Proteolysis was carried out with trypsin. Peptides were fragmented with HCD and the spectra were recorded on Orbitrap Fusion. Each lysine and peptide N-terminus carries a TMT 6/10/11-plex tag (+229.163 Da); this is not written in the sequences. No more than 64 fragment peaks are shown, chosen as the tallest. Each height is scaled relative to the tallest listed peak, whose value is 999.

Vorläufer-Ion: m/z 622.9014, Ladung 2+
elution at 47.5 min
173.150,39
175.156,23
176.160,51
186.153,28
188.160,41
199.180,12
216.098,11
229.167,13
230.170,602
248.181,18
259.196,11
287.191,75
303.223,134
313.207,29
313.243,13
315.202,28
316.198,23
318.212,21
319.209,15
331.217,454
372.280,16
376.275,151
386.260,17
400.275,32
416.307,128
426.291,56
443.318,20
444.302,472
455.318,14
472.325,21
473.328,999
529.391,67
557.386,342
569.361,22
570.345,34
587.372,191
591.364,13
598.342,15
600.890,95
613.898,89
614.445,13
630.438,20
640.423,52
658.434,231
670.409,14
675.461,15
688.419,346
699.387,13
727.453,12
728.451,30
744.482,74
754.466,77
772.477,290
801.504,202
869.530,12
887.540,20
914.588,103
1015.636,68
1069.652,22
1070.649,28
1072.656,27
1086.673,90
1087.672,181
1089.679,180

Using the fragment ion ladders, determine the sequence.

Converting the precursor at m/z 622.9014 (2+) to neutral mass gives 1243.788 Da.

Start at 19.018 (water plus a proton) and follow the y series from the C-terminus:
y1 376.275: +357.257 = K(+229.16)
y2 473.328: +97.053 = P
y3 587.372: +114.044 = N
y4 688.419: +101.047 = T
y5 801.504: +113.085 = L/I
y6 914.588: +113.084 = L/I
Delta (MH+ - last y): 330.21 = T with the terminal +229.16

From a start of one proton (1.007), the b ions read from the N-terminal end:
b1 331.217: +330.210 = T with the terminal +229.16
b2 444.302: +113.085 = L/I
b3 557.386: +113.084 = L/I
b4 658.434: +101.048 = T
b5 772.477: +114.043 = N
b6 869.530: +97.053 = P
Last b ion to whole peptide (MH+, less water): 357.25 = K(+229.16)

The matched peptide reads TIITNPK and has a calculated mass of 1243.791 Da. These steps cannot tell L from I.

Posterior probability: 99%
Peak labels: int(TN) 216.098 | tag ion 230.170 | a1 303.223 | b1 331.217 | y1 376.275 | a2 416.307 | b2-H2O 426.291 | b2 444.302 | y2-H2O 455.318 | y2 473.328 | a3 529.391 | b3 557.386 | y3-H2O 569.361 | y3-NH3 570.345 | y3 587.372 | precursor-H2O^2 613.898 | a4 630.438 | b4-H2O 640.423 | b4 658.434 | y4-H2O 670.409 | y4 688.419 | a5 744.482 | b5-H2O 754.466 | b5 772.477 | y5 801.504 | b6 869.530 | y6 914.588